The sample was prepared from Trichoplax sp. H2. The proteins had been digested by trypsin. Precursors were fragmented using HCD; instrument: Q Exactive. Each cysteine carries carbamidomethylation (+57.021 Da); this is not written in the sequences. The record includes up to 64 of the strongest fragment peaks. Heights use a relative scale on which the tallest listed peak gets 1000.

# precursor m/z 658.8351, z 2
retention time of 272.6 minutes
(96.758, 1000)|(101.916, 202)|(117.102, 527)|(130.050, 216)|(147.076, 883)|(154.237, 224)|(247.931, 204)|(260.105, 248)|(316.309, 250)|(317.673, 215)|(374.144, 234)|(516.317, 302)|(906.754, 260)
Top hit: VCNQALDKLQQ (prob. 0.90)
Mods: only the fixed ones
Formula: C54H93N17O19S
Precursor error: +0.2 ppm
Intensity explained: 40%
Bonds covered: 4 of 10
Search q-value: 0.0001
Source protein: Serine/threonine kinase-like domain-containing protein STKLD1 (TRIADDRAFT_63635, B3RNI9)
Neutral mass: 1315.656 Da
Residues whose order the peaks leave open: V1-C2, Q4-D7, K8-Q10
Assignments:
147.08	y1
516.32	y4
260.11	b2
374.14	b3
130.05	y1-NH3